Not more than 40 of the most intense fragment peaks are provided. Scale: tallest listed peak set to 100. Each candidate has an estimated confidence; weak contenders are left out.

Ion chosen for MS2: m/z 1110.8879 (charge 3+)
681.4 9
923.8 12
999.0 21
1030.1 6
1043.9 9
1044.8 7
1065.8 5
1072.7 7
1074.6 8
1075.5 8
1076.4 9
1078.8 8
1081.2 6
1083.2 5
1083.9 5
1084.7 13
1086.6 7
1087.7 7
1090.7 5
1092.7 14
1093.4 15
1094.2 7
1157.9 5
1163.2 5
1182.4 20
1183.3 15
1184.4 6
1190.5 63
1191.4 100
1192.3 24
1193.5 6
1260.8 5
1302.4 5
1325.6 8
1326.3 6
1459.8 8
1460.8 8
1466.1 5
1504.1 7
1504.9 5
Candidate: not identified
Observed mass: 3329.642 Da

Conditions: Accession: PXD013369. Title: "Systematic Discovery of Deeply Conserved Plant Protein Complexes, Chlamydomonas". Sample organism: Chlamydomonas reinhardtii. The sample: run type: fraction series; strain: UTEX 2337 (cell wall-less); material: whole cells; extract: nuclear extract (CelLytic PN kit); method: size exclusion fractionation (BioSep-SEC-s4000), Orbitrap Fusion; fraction: 34. Peptides were produced with trypsin as the protease. Fragment m/z values are accurate only to about 0.5.